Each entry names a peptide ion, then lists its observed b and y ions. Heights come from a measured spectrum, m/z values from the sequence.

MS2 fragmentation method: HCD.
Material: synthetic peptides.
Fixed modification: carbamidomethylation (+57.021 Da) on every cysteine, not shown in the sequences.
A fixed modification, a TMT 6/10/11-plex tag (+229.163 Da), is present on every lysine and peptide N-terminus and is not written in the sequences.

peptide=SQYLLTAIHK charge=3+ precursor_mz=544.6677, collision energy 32
257.171:66 y2(2+);
313.713:18 y3(2+);
317.202:2 b1;
349.232:11 y4(2+);
376.276:58 y1;
399.755:12 y5(2+);
445.261:15 b2;
456.297:4 y6(2+);
513.335:100 y2;
608.324:42 b3;
626.419:25 y3;
628.864:4 b9(2+);
697.456:19 y4;
721.408:57 b4;
798.503:19 y5;
834.492:25 b5;
911.588:5 y6;
935.540:14 b6;
1006.577:27 b7;
1119.661:12 b8

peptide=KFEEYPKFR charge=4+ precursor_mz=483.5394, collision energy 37
175.119:57 y1;
294.218:21 b1(2+);
367.752:14 b2(2+);
388.753:21 y4(2+);
432.273:50 b3(2+);
470.284:64 y5(2+);
496.794:100 b4(2+);
534.806:21 y6(2+);
537.323:79 b7(3+);
578.326:50 b5(2+);
586.346:57 b8(3+);
599.327:7 y7(2+);
672.861:29 y8(2+);
776.498:14 y4

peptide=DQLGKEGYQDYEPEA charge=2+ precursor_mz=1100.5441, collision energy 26
219.098:1 y2;
316.150:25 y3;
345.197:11 b1;
445.193:2 y4;
473.256:3 b2;
586.340:4 b3;
643.361:1 b4;
675.377:3 b8(2+);
739.406:8 b9(2+);
796.920:47 b10(2+);
878.451:13 b11(2+);
942.973:100 b12(2+);
991.499:3 b13(2+);
1000.619:1 b5;
1056.020:15 b14(2+);
1129.662:3 b6;
1349.747:1 b8

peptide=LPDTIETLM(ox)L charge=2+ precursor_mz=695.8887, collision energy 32
132.102:1 y1;
279.137:100 y2;
343.254:30 b1;
392.221:14 y3;
493.269:4 y4;
555.334:18 b3;
656.382:52 b4;
769.466:63 b5;
898.508:61 b6;
999.556:63 b7;
1112.640:33 b8;
1259.675:2 b9

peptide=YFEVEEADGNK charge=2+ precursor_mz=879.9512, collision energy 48
376.276:21 y1;
393.234:100 b1;
490.319:5 y2;
540.302:37 b2;
547.340:22 y3;
662.367:3 y4;
669.345:46 b3;
733.404:2 y5;
768.413:9 b4;
897.456:6 b5;
1026.498:1 b6

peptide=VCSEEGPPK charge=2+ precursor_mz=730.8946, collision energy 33
329.239:74 b1;
376.276:49 y1;
473.328:26 y2;
489.269:25 b2;
570.381:61 y3;
576.301:15 b3;
627.403:100 y4;
705.344:43 b4;
756.445:31 y5;
834.386:72 b5;
885.488:7 y6;
891.408:56 b6;
972.520:15 y7;
988.461:8 b7;
1132.551:47 y8

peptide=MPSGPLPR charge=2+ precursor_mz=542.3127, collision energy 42
175.119:21 y1;
272.172:27 y2;
361.211:77 b1;
362.211:11 y7(2+);
458.263:4 b2;
482.309:7 y4;
539.330:11 y5;
545.295:6 b3;
602.317:100 b4;
626.362:12 y6;
699.370:5 b5;
723.415:94 y7;
812.454:19 b6

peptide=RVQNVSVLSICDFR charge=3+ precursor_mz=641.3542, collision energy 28
175.119:7 y1;
322.187:100 y2;
364.224:6 b4(2+);
413.758:10 b5(2+);
437.214:1 y3;
455.726:3 y7(2+);
457.274:16 b6(2+);
506.809:20 b7(2+);
563.351:22 b8(2+);
597.245:6 y4;
606.867:16 b9(2+);
663.409:5 b10(2+);
727.441:1 b4;
743.424:3 b11(2+);
797.361:12 y6;
800.938:77 b12(2+);
826.510:1 b5;
874.472:2 b13(2+);
910.445:9 y7;
913.542:2 b6;
1009.514:3 y8;
1012.610:2 b7;
1096.546:4 y9;
1125.694:1 b8

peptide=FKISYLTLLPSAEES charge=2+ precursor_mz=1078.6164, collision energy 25
364.135:1 y3;
377.239:1 b1;
435.172:1 y4;
619.257:100 y6;
656.407:10 b7(2+);
712.950:30 b8(2+);
732.341:22 y7;
734.497:2 b2;
769.492:51 b9(2+);
845.425:1 y8;
847.581:3 b3;
861.534:3 b11(2+);
934.613:2 b4;
946.473:2 y9;
961.574:2 b13(2+);
1026.095:2 b14(2+);
1097.676:2 b5;
1210.760:4 b6;
1311.808:3 b7;
1424.892:6 b8;
1537.976:11 b9

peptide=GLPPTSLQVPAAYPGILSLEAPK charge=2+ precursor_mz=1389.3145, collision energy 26
287.192:2 b1;
376.276:3 y1;
400.276:43 b2;
473.328:72 y2;
497.328:3 b3;
544.366:34 y3;
673.408:12 y4;
695.429:5 b5;
782.461:6 b6;
786.492:4 y5;
873.524:11 y6;
895.545:14 b7;
986.608:9 y7;
1023.604:22 b8;
1122.672:100 b9;
1189.680:77 y21(2+);
1253.767:32 y10;
1290.762:6 b11;
1361.799:13 b12;
1416.830:9 y11;
1487.867:4 y12;
1524.862:20 b13;
1655.957:35 y14

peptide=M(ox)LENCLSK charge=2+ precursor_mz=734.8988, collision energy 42
376.276:84 y1;
377.206:29 b1;
463.308:100 y2;
490.290:5 b2;
576.392:40 y3;
619.332:4 b3;
736.422:26 y4;
850.465:26 y5;
979.508:18 y6;
1006.490:2 b6;
1092.592:13 y7

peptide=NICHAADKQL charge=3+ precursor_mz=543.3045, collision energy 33
132.102:1 y1;
260.160:3 y2;
344.213:4 b1;
377.697:100 b4(2+);
413.216:74 b5(2+);
437.763:3 y6(2+);
448.734:24 b6(2+);
586.308:1 y8(2+);
617.328:60 b3;
617.418:19 y3;
684.877:9 b8(2+);
732.445:28 y4;
754.387:12 b4;
803.482:57 y5;
825.424:11 b5;
874.520:29 y6;
1011.578:2 y7